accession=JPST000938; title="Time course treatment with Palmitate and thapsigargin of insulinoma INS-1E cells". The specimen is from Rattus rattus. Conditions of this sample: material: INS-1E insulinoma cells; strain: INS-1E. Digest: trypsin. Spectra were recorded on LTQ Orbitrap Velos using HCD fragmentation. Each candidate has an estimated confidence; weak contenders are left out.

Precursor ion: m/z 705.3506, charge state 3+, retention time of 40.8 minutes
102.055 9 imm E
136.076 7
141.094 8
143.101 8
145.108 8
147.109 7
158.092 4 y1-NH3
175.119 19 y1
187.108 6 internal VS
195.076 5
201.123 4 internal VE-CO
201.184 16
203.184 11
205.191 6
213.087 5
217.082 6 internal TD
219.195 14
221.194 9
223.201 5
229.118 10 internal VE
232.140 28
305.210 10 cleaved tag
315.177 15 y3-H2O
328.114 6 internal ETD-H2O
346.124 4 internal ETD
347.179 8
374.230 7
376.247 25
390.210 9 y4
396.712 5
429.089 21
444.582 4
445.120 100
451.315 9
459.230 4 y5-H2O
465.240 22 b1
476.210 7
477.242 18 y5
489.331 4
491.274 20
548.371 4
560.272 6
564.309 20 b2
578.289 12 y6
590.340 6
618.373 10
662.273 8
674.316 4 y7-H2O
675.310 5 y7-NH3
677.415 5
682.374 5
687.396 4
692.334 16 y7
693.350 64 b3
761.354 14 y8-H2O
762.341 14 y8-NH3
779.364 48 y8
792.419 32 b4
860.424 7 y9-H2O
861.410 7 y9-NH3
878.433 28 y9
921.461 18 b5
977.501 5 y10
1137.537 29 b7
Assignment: (itraq8)-C(cam)VEVETDVVSNTSGSAR
Assignment confidence: 99%
Mods: an iTRAQ 8-plex tag on the N-terminus and carbamidomethylation on C1
Molecular formula: C78[13C]7H144N25[15N]O34S
Intensity explained: 54%
Bond coverage: 13 of 16
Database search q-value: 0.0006
Precursor neutral mass: 2113.030 Da
Order taken from the database: T6-D7, G14-A16